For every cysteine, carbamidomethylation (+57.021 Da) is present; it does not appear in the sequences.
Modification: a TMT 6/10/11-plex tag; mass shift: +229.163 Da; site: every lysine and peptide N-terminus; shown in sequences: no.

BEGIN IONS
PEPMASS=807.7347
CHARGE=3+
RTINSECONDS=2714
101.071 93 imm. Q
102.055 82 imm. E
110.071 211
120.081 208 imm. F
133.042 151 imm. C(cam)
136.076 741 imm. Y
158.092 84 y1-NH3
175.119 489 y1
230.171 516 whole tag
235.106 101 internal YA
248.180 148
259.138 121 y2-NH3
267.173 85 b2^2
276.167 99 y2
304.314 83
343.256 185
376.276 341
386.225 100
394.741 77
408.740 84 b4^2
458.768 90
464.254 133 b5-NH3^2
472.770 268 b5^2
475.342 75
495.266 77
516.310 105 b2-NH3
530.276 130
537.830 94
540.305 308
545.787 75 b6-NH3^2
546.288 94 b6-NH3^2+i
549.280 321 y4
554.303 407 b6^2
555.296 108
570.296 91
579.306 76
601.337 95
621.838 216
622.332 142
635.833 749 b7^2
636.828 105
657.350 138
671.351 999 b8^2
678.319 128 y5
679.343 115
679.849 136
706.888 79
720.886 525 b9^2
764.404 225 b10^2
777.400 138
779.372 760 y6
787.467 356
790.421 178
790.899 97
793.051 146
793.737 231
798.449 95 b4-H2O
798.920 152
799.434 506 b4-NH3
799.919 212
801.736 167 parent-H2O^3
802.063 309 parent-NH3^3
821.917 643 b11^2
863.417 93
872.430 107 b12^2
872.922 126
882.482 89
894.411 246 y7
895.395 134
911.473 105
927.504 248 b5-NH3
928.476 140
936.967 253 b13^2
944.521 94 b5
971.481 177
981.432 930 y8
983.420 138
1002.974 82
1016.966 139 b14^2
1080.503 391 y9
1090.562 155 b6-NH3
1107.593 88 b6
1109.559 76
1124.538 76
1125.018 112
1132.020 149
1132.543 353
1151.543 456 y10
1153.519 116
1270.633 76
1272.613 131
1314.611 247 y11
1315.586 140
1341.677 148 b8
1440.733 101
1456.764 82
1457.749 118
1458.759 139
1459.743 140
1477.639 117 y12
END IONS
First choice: FRPWQYYAVSDTECLTR (very high, 99%)
Modified residues: only the fixed ones | Formula: C107[13C]4H162N27[15N]O31S | Precursor mass error: +1.5 ppm | Cleavages seen: 14 of 16 | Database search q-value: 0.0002 | Observed mass: 2420.182 Da | Residues whose order the peaks leave open: F1-R2, P3-W4

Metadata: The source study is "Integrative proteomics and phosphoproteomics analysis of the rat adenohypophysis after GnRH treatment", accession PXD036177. Species sampled: Rattus norvegicus. Recorded for this sample: material: adenohypophysis; multiplexed conditions: negative control and GnRH (gonadorelin) treated. Enzymatic digestion was performed using trypsin. Fragment spectra were generated by HCD and measured on Q Exactive HF.